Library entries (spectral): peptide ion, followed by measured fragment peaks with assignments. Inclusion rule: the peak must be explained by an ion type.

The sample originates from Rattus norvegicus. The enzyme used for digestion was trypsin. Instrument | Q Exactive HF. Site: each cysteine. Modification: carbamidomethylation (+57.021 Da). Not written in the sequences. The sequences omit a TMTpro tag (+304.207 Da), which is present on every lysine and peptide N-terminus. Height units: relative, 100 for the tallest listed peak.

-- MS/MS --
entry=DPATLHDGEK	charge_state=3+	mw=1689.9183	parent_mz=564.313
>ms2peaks
110.07:100 imm. H, 251.15:4 internal LH, 252.13:5 internal PAT-H2O, 253.09:14 internal HD, 270.14:6 internal PAT, 305.21:8 whole tag, 366.18:3 internal LHD, 420.24:66 b1
439.16:4 internal HDGE, 451.32:22 y1, 517.29:6 b2, 520.29:4 internal PATLH, 560.34:5 a3, 580.36:7 y2, 588.33:27 b3, 635.31:6 internal PATLHD
637.38:47 y3, 661.38:6 a4, 671.37:35 b4-H2O, 689.38:46 b4, 734.40:4 y4-H2O, 752.41:64 y4, 774.47:11 a5, 784.45:16 b5-H2O
802.46:37 b5, 871.46:6 y5-H2O, 889.47:55 y5, 939.52:4 b6, 1002.55:8 y6, 1054.55:12 b7, 1103.60:4 y7, 1111.57:4 b8
1240.61:5 b9, 1253.68:4 y9-H2O, 1271.69:21 y9, 1690.92:16 prec
Confidence in the match: firm, 99%

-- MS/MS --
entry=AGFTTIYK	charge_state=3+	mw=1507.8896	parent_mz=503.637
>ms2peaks
120.08:46 imm. F, 136.08:40 imm. Y, 305.21:12 whole tag, 348.26:4 a1, 376.25:21 b1, 433.27:59 b2, 451.32:82 y1, 552.35:20 a3
580.34:48 b3, 614.38:100 y2, 653.39:5 a4, 663.38:44 b4-H2O, 681.39:31 b4, 727.47:9 y3, 754.44:8 a5, 764.43:57 b5-H2O
782.44:31 b5, 828.51:3 y4, 877.51:2 b6-H2O
Confidence in the match: firm, 99%

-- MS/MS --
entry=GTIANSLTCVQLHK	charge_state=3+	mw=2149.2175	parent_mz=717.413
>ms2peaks
110.07:100 imm. H, 251.15:5 internal LH, 305.21:22 whole tag, 451.32:66 y1, 463.28:11 b2, 548.37:7 a3, 576.37:25 b3, 588.38:81 y2
647.40:28 b4, 701.46:28 y3, 761.45:30 b5, 811.51:7 y4-H2O, 812.50:14 y4-NH3, 829.52:18 y4, 830.47:37 b6-H2O, 848.48:60 b6
928.59:12 y5, 943.55:19 b7-H2O, 961.56:24 b7, 1062.61:27 b8, 1088.62:11 y6, 1189.67:12 y7, 1222.64:9 b9, 1321.71:6 b10
1449.77:8 b11
Confidence in the match: firm, 99%

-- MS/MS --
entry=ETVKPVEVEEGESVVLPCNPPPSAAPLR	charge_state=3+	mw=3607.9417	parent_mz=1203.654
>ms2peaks
175.12:2 y1, 258.09:3 internal PC, 305.21:2 whole tag, 372.13:5 internal PCN, 385.26:4 y3, 434.26:4 b1, 456.29:3 y4, 521.27:1 internal PPPSAA
535.30:2 b2, 634.37:4 b3, 711.41:5 y7, 808.47:15 y8, 888.49:5 y9-NH3, 905.52:50 y9, 1019.56:8 y10, 1038.68:2 a4
1066.67:24 b4, 1179.59:5 y11, 1234.80:2 a6, 1259.62:4 y12-NH3, 1262.80:8 b6, 1276.65:100 y12, 1363.84:2 a7, 1389.73:26 y13
1391.84:17 b7, 1462.91:1 a8, 1490.91:14 b8, 1587.86:6 y15, 1591.95:2 a9, 1619.95:19 b9, 1674.90:5 y16, 1721.00:2 a10
1748.99:20 b10, 1806.01:9 b11, 1860.96:4 y18, 1907.06:5 a12, 1935.05:31 b12, 1990.01:2 y19, 1994.09:5 a13, 2004.08:28 b13-H2O
2022.09:48 b13, 2093.16:9 a14, 2103.14:41 b14-H2O, 2121.16:27 b14, 2192.23:3 a15, 2202.21:4 b15-H2O, 2220.22:40 b15, 2315.30:2 b16-H2O
2333.31:12 b16, 2975.59:12 y25
Confidence in the match: firm, 99%

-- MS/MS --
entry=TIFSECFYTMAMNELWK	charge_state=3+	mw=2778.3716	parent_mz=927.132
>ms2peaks
120.08:62 imm. F, 136.08:34 imm. Y, 159.09:10 imm. W, 305.21:12 whole tag, 451.32:100 y1, 519.35:15 b2, 637.40:74 y2, 666.41:29 b3
750.48:29 y3, 753.45:14 b4, 864.48:14 b5-H2O, 879.53:11 y4, 882.49:37 b5, 993.57:16 y5, 1042.52:60 b6, 1124.61:12 y6
1189.59:49 b7, 1352.65:23 b8, 1435.69:27 b9-H2O, 1453.70:38 b9
Confidence in the match: firm, 99%